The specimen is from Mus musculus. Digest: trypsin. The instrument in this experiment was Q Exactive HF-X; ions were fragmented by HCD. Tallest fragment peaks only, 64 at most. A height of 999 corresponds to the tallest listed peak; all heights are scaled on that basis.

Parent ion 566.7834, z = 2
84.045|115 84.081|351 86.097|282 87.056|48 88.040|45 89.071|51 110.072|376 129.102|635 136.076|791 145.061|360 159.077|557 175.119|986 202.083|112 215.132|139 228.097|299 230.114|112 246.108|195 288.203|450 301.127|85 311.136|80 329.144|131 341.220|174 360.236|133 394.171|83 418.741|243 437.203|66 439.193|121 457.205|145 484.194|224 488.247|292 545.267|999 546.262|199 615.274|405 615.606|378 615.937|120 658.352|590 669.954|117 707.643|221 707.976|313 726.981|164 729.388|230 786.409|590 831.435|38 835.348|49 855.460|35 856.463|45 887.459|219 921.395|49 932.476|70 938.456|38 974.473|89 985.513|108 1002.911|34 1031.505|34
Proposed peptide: TGSTGALGPSER
P(correct): 0.99
Runners-up: -
Elemental formula: C45H77N15O19
Explained intensity: 48%
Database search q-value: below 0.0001
Source protein: Protein phosphatase 1 regulatory subunit 12C (Ppp1r12c, Q3UMT1)
Residues: 429-440
Neutral mass: 1131.552 Da
Order taken from the database: P9-E11
Peak identities:
84.045|115 [immonium E-H2O] 84.081|351 [unassigned] 86.097|282 [immonium L/I] 87.056|48 [unassigned] 88.040|45 [unassigned] 89.071|51 [unassigned] 110.072|376 [unassigned] 129.102|635 [unassigned] 136.076|791 [unassigned] 145.061|360 [internal GS] 159.077|557 [b2] 175.119|986 [y1] 202.083|112 [unassigned] 215.132|139 [unassigned] 228.097|299 [b3-H2O] 230.114|112 [internal TGA] 246.108|195 [b3] 288.203|450 [unassigned] 301.127|85 [unassigned] 311.136|80 [unassigned] 329.144|131 [b4-H2O] 341.220|174 [unassigned] 360.236|133 [unassigned] 394.171|83 [unassigned] 418.741|243 [unassigned] 437.203|66 [unassigned] 439.193|121 [unassigned] 457.205|145 [b6-H2O] 484.194|224 [unassigned] 488.247|292 [y4] 545.267|999 [y5] 546.262|199 [unassigned] 615.274|405 [unassigned] 615.606|378 [unassigned] 615.937|120 [unassigned] 658.352|590 [y6] 669.954|117 [unassigned] 707.643|221 [unassigned] 707.976|313 [unassigned] 726.981|164 [unassigned] 729.388|230 [y7] 786.409|590 [y8] 831.435|38 [unassigned] 835.348|49 [unassigned] 855.460|35 [unassigned] 856.463|45 [unassigned] 887.459|219 [y9] 921.395|49 [unassigned] 932.476|70 [unassigned] 938.456|38 [unassigned] 974.473|89 [unassigned] 985.513|108 [unassigned] 1002.911|34 [unassigned] 1031.505|34 [y11]